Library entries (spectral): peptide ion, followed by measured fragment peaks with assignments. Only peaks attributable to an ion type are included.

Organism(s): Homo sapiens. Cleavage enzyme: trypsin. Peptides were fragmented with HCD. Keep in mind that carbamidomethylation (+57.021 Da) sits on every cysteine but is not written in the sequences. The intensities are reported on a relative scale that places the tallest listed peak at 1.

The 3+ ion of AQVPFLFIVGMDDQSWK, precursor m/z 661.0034
120.081   0.45 [imm(F)]
147.112   0.09 [y_1]
183.077   0.14 [b_2-17]
200.103   0.68 [b_2]
299.173   0.09 [b_3]
333.190   0.09 [y_2]
358.213   0.13 [internal-PFL]
548.286   0.14 [y_4]
656.377   0.30 [b_6]
717.436   0.14 [internal-PFLFIV]
778.344   0.39 [y_6]
803.458   0.59 [b_7]
909.374   0.16 [y_7]
916.528   0.19 [b_8]
966.396   1.00 [y_8]
1065.467   0.30 [y_9]
How sure: very strong, 99%